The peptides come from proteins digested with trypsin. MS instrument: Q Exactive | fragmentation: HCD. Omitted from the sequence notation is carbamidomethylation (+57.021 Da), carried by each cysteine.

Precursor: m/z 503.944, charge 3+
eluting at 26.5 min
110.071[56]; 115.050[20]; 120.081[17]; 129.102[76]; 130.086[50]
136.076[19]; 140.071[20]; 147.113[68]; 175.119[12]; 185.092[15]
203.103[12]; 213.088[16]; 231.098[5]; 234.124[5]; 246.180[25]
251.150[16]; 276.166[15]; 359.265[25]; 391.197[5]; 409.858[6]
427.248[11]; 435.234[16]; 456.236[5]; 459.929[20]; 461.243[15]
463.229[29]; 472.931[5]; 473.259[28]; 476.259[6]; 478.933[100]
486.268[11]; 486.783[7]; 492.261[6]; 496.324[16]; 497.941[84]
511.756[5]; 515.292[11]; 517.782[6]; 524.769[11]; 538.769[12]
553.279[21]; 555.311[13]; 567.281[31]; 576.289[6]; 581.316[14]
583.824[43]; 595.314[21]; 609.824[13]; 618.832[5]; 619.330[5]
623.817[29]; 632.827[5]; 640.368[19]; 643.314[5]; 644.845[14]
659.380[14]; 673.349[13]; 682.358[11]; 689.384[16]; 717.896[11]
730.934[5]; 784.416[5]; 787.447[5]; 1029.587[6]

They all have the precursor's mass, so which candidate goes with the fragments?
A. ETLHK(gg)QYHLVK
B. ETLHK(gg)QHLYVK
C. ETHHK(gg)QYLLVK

A.

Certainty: 99%
Peak labels: immonium H = 110.071, y1-H2O = 129.102, y1-NH3 = 130.086, immonium Y = 136.076, y1 = 147.113, a2 = 203.103, b2-H2O = 213.088, b2 = 231.098, y2 = 246.180, internal LH = 251.150, y3 = 359.265, y9^3 = 427.248, b4-H2O = 463.229, y4 = 496.324, parent-H2O^3 = 497.941, y7^2 = 515.292, b8-H2O^2 = 567.281, b8^2 = 576.289, y8^2 = 583.824, b9-H2O^2 = 623.817, b9^2 = 632.827, y9^2 = 640.368, y5 = 659.380, b10-H2O^2 = 673.349, b10^2 = 682.358, y6 = 787.447, y7 = 1029.587